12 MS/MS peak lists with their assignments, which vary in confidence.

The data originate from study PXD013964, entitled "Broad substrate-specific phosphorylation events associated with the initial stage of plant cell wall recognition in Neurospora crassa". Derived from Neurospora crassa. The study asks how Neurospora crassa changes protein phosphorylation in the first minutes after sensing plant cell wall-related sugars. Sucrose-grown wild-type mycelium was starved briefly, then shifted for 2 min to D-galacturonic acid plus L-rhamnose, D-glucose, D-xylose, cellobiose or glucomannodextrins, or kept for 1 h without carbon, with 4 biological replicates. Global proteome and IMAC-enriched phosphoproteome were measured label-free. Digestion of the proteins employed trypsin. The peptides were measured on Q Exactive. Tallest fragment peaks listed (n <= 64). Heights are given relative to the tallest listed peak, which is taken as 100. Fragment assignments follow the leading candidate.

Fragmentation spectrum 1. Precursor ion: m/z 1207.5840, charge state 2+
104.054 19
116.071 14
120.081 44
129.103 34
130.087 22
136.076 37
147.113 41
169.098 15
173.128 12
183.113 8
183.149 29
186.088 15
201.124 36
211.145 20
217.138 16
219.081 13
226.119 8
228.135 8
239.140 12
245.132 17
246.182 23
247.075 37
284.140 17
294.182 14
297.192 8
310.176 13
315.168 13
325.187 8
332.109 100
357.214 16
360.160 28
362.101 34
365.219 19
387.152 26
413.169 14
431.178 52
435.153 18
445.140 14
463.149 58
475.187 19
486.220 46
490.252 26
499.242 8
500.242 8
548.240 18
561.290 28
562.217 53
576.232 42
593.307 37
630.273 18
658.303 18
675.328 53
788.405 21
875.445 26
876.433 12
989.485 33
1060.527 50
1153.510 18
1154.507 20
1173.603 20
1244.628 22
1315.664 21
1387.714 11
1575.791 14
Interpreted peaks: 147.113 y1 +K | 246.182 y2 +V | 490.252 y4 +DE | 561.290 y5 +A | 675.328 y6 +N | 788.405 y7 +L | 875.445 y8 +S | 989.485 y9 +N | 1060.527 y10 +A | 1173.603 y11 +L | 1244.628 y12 +A | 1315.664 y13 +A | 201.124 b2 +VT | 431.178 b4 +DD | 562.217 b5 +M | 129.103 y1-H2O | 130.087 y1-NH3 | 357.214 y3-H2O | 658.303 y6-NH3 | 183.113 b2-H2O | 413.169 b4-H2O | 173.128 a2 | 186.088 int. AN | 217.138 int. MI-CO | 219.081 int. DM-CO | 228.135 int. LN | 245.132 int. MI | 247.075 int. DM | 315.168 int. NSL | 332.109 int. TDD | 360.160 int. DMI | 362.101 int. DDM | 463.149 int. TDDM | 475.187 int. DDMI | 104.054 immonium M | 136.076 immonium Y
Ranking:
1) VTDDMIYTSAAALANSLNADEVK via the M+2 peak, probability 0.99
Matched intensity: 66%
Protein's organism: Neurospora crassa

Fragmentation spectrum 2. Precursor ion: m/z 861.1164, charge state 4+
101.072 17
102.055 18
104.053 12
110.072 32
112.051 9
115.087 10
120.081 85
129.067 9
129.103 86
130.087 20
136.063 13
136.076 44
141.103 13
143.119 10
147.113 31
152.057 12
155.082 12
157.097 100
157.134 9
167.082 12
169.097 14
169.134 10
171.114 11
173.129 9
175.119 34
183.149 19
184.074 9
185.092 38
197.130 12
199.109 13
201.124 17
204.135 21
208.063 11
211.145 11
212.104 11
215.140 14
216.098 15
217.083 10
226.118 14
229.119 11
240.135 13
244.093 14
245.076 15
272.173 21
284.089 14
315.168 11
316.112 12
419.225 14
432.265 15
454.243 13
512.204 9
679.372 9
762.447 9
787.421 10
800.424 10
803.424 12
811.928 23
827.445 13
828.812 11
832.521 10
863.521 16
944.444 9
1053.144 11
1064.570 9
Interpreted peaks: 147.113 y1 +K | 204.135 y2 +G | 419.225 y4 +SQ | 185.092 b2 +SP | 129.103 y1-H2O | 130.087 y1-NH3 | 315.168 y3-NH3 | 167.082 b2-H2O | 157.097 a2 | 244.093 int. GEG | 101.072 immonium Q | 102.055 immonium E | 104.053 immonium M | 120.081 immonium F | 136.076 immonium Y
Ranking:
1) SPPGEGGRT[+79.9663]SNSMNTPNSERN[+0.9840]PFFSEYSQGK via the M+1 peak, probability 0.20
2) SPPGEGGRT[+79.9663]SNSMNTPN[+0.9840]SERNPFFSEYSQGK via the M+1 peak, probability 0.10
3) SPPGEGGRT[+79.9663]SNSMN[+0.9840]TPNSERNPFFSEYSQGK via the M+1 peak, probability 0.10
4) SPPGEGGRT[+79.9663]SN[+0.9840]SMNTPNSERNPFFSEYSQGK via the M+1 peak, probability 0.05

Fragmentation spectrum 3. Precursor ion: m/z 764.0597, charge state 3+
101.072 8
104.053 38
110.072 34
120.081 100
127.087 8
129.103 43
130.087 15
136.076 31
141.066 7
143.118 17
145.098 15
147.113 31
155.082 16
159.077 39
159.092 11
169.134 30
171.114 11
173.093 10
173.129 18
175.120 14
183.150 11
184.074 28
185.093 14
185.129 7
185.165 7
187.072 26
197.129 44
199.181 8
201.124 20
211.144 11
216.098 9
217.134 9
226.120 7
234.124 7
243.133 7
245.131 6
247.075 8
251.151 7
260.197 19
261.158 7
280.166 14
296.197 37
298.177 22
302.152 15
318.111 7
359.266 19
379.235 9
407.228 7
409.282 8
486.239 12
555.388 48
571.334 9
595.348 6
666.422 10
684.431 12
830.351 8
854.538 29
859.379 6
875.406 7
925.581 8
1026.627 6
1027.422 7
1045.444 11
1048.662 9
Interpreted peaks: 147.113 y1 +K | 260.197 y2 +I | 359.266 y3 +V | 555.388 y5 +PV | 684.431 y6 +E | 854.538 y8 +GI | 925.581 y9 +A | 1026.627 y10 +T | 187.072 b2 +DA | 318.111 b3 +M | 830.351 b7 | 1045.444 b9 +SQ | 129.103 y1-H2O | 130.087 y1-NH3 | 666.422 y6-H2O | 859.379 b16-NH3++ | 159.077 a2 | 143.118 int. GI-CO | 145.098 int. AT-CO | 155.082 int. AT-H2O | 169.134 int. PV-CO | 171.114 int. GI | 173.093 int. AT | 197.129 int. PV | 216.098 int. SQ | 243.133 int. IE | 247.075 int. MD | 251.151 int. LH | 261.158 int. FL | 296.197 int. PVV | 409.282 int. PVVI | 101.072 immonium Q | 104.053 immonium M | 110.072 immonium H | 120.081 immonium F
Ranking:
1) DAMDFLHSQFATAGIEPVVIK via the M+1 peak, probability 0.99
Matched intensity: 69%
Protein's organism: Neurospora crassa

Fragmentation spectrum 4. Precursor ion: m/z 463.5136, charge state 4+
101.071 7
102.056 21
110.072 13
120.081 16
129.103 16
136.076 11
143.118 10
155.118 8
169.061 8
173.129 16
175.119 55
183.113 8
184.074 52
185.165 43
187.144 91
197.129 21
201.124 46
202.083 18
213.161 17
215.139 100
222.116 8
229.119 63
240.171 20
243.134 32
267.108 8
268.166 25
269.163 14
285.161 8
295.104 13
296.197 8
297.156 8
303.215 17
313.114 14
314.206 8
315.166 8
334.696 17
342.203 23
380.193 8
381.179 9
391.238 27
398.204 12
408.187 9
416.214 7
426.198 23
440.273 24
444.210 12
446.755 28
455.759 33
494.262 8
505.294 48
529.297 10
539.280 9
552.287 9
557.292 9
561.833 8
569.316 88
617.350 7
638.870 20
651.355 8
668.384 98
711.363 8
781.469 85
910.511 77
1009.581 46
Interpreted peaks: nothing assigned
Ranking: unassigned

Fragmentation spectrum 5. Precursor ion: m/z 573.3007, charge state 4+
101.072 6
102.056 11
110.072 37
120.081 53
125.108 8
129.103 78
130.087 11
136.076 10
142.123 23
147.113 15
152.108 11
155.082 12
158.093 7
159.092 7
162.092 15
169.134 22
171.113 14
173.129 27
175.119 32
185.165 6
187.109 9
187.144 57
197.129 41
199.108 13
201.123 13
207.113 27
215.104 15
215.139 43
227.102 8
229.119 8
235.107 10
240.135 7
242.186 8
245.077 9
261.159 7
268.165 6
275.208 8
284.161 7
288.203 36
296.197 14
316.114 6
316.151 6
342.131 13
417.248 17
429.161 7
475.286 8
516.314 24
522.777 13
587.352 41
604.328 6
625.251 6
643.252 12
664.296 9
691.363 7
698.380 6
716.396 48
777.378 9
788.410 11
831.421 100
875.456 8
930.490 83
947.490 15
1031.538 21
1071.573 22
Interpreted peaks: 147.113 y1 +K | 275.208 y2 +K | 475.286 y4 +AE | 604.328 y5 +E | 691.363 y6 +S | 788.410 y7 +P | 875.456 y8 +S | 1071.573 y10 +PV | 235.107 b2 +FS | 129.103 y1-H2O | 130.087 y1-NH3 | 207.113 a2 | 102.056 immonium E | 120.081 immonium F
Ranking:
1) FSPEDSVDVLKPVSPSEAEKK via the M+2 peak, probability 0.90
Matched intensity: 22%
Protein's organism: Neurospora crassa

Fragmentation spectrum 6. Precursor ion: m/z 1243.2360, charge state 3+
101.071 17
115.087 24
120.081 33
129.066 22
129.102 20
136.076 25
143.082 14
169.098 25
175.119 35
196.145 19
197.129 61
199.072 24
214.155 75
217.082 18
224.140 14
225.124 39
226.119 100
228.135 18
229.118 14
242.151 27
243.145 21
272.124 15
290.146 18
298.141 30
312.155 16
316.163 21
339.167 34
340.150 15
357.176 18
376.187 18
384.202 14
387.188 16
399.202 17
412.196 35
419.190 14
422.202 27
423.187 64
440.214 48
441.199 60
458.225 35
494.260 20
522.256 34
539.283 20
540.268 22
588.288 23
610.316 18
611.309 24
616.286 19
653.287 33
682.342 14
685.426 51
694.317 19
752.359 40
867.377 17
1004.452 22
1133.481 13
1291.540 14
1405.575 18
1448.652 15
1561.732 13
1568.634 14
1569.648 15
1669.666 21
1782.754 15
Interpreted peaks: 175.119 y1 +R | 290.146 y2 +D | 419.190 y3 +E | 653.287 y5 +SF | 752.359 y6 +V | 867.377 y7 +D | 1004.452 y8 +H | 1133.481 y9 +E | 1291.540 y11 +AS | 1569.648 y13 +YN[+0.9840] | 242.151 b2 +QI | 357.176 b3 +D | 458.225 b4 +T | 224.140 b2-H2O | 225.124 b2-NH3 | 339.167 b3-H2O | 340.150 b3-NH3 | 440.214 b4-H2O | 441.199 b4-NH3 | 539.283 b5-H2O | 540.268 b5-NH3 | 610.316 b6-H2O | 611.309 b6-NH3 | 682.342 b7-NH3 | 101.071 a1 | 214.155 a2 | 115.087 int. AA-CO | 143.082 int. AA | 169.098 int. PA | 199.072 int. DT-H2O | 217.082 int. DT | 229.118 int. ID | 272.124 int. AAE | 316.163 int. FPA | 387.188 int. DTVA | 694.317 int. PAFTNY | 120.081 immonium F | 136.076 immonium Y
Ranking:
1) QIDTVAAEFPAFTNYLYLTYN[+0.9840]ASEHDVSFEDR, probability 0.40
2) QIDTVAAEFPAFTN[+0.9840]YLYLTYNASEHDVSFEDR, probability 0.35
3) QIDTVAAEFPAFTNYLYLTYNASEHDVSFEDR via the M+1 peak, probability 0.15
Deamidation and a 13C precursor both add about 1 Da.
Protein's organism: Neurospora crassa

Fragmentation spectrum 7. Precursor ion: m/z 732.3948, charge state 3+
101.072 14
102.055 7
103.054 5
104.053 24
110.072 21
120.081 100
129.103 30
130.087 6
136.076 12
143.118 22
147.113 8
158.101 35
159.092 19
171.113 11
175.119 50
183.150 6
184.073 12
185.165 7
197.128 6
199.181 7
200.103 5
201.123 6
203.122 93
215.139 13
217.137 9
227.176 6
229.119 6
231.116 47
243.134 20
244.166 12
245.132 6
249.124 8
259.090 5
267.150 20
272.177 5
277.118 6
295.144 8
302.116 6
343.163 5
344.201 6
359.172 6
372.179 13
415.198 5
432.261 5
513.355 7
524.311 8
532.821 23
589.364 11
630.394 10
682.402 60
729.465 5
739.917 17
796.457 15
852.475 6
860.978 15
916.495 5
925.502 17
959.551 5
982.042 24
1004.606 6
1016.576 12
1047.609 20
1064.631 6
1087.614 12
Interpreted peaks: 175.119 y1 +R | 513.355 y4 +PLK | 1064.631 y9 | 532.821 y9++ | 589.364 y10++ +L | 682.402 y11++ +W | 739.917 y12++ +D | 796.457 y13++ +L | 860.978 y14++ +E | 925.502 y15++ +E | 982.042 y16++ +L | 231.116 b2 +MV | 344.201 b3 +L | 432.261 y7-NH3++ | 1047.609 y9-NH3 | 524.311 y9-NH3++ | 916.495 y15-H2O++ | 203.122 a2 | 201.123 int. LD-CO | 215.139 int. LE-CO | 229.119 int. LD | 243.134 int. LE | 302.116 int. DW | 372.179 int. LEE | 415.198 int. LDW | 102.055 immonium E | 104.053 immonium M | 159.092 immonium W
Ranking:
1) MVLEELDWLPSPNRPLKR via the M+2 peak, probability 0.99
Matched intensity: 55%
Protein's organism: Neurospora crassa

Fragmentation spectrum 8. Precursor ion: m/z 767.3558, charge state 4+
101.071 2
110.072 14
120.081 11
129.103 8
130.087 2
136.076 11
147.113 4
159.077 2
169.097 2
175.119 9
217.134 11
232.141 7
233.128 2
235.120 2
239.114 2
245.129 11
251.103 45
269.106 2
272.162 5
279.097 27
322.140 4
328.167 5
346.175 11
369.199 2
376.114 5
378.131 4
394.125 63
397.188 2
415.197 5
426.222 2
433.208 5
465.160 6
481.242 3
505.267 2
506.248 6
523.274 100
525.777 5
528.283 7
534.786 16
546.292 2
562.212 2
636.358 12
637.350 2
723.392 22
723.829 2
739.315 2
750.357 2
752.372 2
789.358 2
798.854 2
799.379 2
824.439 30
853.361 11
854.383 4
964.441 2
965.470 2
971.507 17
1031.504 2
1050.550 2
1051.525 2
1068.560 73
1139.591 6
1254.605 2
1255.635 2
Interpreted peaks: 147.113 y1 +K | 328.167 y5++ | 752.372 y6 +P | 239.114 b2 +TH | 481.242 b4 +LE | 739.315 b6 +EE | 853.361 b7 +N | 129.103 y1-H2O | 130.087 y1-NH3 | 723.829 y13-NH3++ | 101.071 immonium Q | 110.072 immonium H | 120.081 immonium F | 136.076 immonium Y
Ranking:
1) THLEEENPYFTQLQC[+57.0215]GAAHSPHFSHK via the M+1 peak, probability 0.50

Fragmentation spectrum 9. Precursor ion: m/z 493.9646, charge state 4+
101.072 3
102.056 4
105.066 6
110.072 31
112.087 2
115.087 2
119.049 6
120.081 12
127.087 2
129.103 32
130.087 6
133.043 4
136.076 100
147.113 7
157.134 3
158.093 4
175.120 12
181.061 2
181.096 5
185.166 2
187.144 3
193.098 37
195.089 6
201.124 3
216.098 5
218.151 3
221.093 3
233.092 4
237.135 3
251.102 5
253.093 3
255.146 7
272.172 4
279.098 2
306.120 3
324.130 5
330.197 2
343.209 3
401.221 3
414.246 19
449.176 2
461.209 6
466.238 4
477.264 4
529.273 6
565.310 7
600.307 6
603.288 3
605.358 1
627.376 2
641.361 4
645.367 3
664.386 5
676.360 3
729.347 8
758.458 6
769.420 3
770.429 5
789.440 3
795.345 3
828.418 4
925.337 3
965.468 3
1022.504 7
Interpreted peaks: nothing assigned
Ranking: none found

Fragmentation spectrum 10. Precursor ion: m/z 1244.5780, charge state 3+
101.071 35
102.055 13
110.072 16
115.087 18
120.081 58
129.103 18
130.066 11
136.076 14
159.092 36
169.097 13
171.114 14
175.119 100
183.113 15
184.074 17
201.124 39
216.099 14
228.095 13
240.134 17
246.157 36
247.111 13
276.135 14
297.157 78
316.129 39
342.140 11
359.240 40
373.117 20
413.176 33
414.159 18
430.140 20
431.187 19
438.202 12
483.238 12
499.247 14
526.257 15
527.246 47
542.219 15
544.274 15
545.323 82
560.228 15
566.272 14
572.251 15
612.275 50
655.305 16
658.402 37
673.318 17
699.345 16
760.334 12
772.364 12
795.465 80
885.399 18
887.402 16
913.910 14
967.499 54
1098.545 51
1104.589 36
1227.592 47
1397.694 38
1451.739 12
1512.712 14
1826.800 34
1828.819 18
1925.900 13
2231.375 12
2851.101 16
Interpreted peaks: 175.119 y1 +R | 246.157 y2 +A | 359.240 y3 +L | 545.323 y4 +W | 658.402 y5 +L | 795.465 y6 +H | 967.499 y8 +GD | 1098.545 y9 +M | 1227.592 y10 +E | 1397.694 y12 +GI | 699.345 y12++ | 1512.712 y13 +D | 885.399 y15++ +PC[+57.0215] | 1826.800 y16 +G | 913.910 y16++ | 1925.900 y17 +V | 201.124 b2 +IS | 544.274 b6 | 673.318 b7 +E | 183.113 b2-H2O | 240.134 b3-H2O | 526.257 b6-H2O | 527.246 b6-NH3 | 655.305 b7-H2O | 169.097 int. PA | 171.114 int. GI | 216.099 int. TN | 247.111 int. VM[+15.9949] | 276.135 int. FQ | 297.157 int. PAQ | 316.129 int. WE | 373.117 int. PC[+57.0215]D | 430.140 int. GPC[+57.0215]D | 483.238 int. PAQW | 612.275 int. PAQWE | 101.071 immonium Q | 102.055 immonium E | 110.072 immonium H | 120.081 immonium F | 159.092 immonium W
Ranking:
1) ISGTNAEVM[+15.9949]PAQWEFQVGPC[+57.0215]DGIEMGDHLWLAR via the M+1 peak, probability 0.90
Matched intensity: 77%
Protein's organism: Neurospora crassa

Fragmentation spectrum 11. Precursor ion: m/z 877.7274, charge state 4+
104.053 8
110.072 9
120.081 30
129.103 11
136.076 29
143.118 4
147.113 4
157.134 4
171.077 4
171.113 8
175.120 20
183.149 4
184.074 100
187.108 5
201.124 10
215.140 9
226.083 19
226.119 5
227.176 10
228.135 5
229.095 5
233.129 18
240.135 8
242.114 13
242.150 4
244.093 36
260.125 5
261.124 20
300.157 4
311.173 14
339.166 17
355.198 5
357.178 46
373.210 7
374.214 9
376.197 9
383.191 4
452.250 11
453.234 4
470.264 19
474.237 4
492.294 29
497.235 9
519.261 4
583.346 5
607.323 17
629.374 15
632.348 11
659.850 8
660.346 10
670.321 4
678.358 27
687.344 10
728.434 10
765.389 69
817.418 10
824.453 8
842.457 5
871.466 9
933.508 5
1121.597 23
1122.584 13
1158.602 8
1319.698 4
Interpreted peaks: 175.120 y1 +R | 492.294 y4 +VFA | 607.323 y5 +D | 678.358 y6 +A | 765.389 y7 +S | 1121.597 y11 | 933.508 y18++ | 244.093 b2 +EN | 357.178 b3 +I | 470.264 b4 +L | 583.346 b5 +I | 842.457 b8 +TSA | 376.197 y3-NH3 | 660.346 y6-H2O | 226.083 b2-H2O | 339.166 b3-H2O | 452.250 b4-H2O | 453.234 b4-NH3 | 824.453 b8-H2O | 143.118 int. LG-CO | 171.113 int. LG | 187.108 int. SV | 201.124 int. LS | 215.140 int. IT | 227.176 int. IL | 228.135 int. NI | 229.095 int. NN | 233.129 int. PY-CO | 242.114 int. TSA-H2O | 260.125 int. TSA | 261.124 int. PY | 311.173 int. NVP | 373.210 int. ITSA | 474.237 int. PYVN | 632.348 int. PHLGNI | 687.344 int. PYVNNV | 110.072 immonium H | 120.081 immonium F | 136.076 immonium Y
Ranking:
1) ENILITSALPYVNNVPHLGNIIGSVLSADVFAR via the M+1 peak, probability 0.30
2) ENILITSALPYVN[+0.9840]NVPHLGNIIGSVLSADVFAR, probability 0.25
3) ENILITSALPYVNN[+0.9840]VPHLGNIIGSVLSADVFAR, probability 0.25
4) ENILITSALPYVNNVPHLGN[+0.9840]IIGSVLSADVFAR, probability 0.05
Deamidation and a 13C precursor both add about 1 Da.
Protein's organism: Neurospora crassa

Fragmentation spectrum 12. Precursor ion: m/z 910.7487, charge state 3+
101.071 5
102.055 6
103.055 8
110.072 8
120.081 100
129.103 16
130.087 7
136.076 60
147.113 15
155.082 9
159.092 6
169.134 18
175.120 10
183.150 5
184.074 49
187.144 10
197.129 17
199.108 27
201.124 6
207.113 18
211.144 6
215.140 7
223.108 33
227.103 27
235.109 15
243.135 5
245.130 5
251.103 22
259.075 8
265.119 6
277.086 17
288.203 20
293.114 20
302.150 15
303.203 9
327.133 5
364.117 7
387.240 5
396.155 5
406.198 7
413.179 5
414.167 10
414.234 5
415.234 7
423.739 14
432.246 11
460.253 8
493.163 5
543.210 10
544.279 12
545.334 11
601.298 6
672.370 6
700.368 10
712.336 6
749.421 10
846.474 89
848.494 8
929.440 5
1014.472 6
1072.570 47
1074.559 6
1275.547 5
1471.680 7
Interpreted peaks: 147.113 y1 +K | 303.203 y3 +GV | 432.246 y4 +E | 545.334 y5 +L | 749.421 y7 +GF | 846.474 y8 +P | 423.739 y8++ | 1072.570 y10 +PE | 251.103 b2 +SY | 414.167 b3 +Y | 543.210 b4 +E | 129.103 y1-H2O | 130.087 y1-NH3 | 414.234 y4-H2O | 396.155 b3-H2O | 223.108 a2 | 155.082 int. PG | 199.108 int. PE-CO | 207.113 int. FS-CO | 215.140 int. EL-CO | 227.103 int. PE | 235.109 int. FS | 243.135 int. EL | 245.130 int. FP | 259.075 int. EM[+15.9949]-H2O | 265.119 int. YE-CO | 277.086 int. EM[+15.9949] | 293.114 int. YE | 302.150 int. PGF | 327.133 int. YY | 364.117 int. SEM[+15.9949] | 406.198 int. YEL | 415.234 int. PGFL | 493.163 int. SEM[+15.9949]E | 544.279 int. PGFLE | 601.298 int. PGFLEG | 102.055 immonium E | 120.081 immonium F | 136.076 immonium Y
Ranking:
1) SYYELGASEM[+15.9949]EFSFPEPGFLEGVK via the M+1 peak, probability 0.90
Matched intensity: 74%
Protein's organism: Neurospora crassa